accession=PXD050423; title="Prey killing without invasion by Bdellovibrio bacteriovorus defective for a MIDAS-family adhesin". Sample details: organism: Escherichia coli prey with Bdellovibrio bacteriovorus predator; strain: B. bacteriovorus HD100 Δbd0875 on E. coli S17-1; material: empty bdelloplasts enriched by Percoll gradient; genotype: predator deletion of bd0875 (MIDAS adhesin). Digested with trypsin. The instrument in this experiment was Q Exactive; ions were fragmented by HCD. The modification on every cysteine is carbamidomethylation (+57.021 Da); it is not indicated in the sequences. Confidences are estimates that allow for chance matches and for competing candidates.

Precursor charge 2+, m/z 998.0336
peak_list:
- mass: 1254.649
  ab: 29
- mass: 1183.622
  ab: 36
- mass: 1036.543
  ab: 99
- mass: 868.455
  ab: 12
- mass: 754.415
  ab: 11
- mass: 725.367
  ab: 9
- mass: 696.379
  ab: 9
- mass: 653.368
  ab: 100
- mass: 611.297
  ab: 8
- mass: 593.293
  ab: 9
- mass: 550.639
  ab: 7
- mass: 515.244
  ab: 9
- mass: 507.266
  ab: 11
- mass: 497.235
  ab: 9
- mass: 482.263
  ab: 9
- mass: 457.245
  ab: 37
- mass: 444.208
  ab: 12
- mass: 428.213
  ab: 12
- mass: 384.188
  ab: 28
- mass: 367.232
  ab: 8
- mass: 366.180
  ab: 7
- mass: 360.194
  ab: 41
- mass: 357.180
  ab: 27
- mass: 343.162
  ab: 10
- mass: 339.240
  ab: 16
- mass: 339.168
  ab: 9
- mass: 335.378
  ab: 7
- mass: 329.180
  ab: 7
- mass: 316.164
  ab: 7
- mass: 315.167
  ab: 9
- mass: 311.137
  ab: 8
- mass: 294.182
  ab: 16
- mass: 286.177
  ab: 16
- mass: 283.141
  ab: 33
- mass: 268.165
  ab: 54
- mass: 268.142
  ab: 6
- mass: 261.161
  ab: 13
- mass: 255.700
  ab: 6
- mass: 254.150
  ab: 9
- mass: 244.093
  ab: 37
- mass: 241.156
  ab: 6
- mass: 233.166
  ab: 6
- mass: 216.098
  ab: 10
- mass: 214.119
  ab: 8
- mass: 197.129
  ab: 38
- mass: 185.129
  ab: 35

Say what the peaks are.
185.13,b2+
197.13,int PV
214.12,int VN
216.10,int NT
244.09,int NE
268.17,b3-H2O+
283.14,int PAN
286.18,b3+
294.18,y2+
315.17,int TVN
316.16,int AFP
339.17,int NEI-H2O
343.16,int VNE
357.18,int NEI
360.19,int PVY
367.23,b4-H2O+
384.19,int PANT
428.21,int NEIA
444.21,int TVNE
457.25,y3+
482.26,b5-NH3+
653.37,y5+
754.42,y6+
868.46,y7+
1036.54,y9+
1183.62,y10+
1254.65,y11+

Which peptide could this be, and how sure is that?
IATVNEIAFPANTPVYFK
Est. probability: 0.99
Other candidates: none found

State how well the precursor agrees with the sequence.
Taking 998.0329 as the calculated m/z, the error equals +0.7 ppm.

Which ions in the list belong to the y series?
y2, y3, y5, y6, y7, y9, y10 and y11.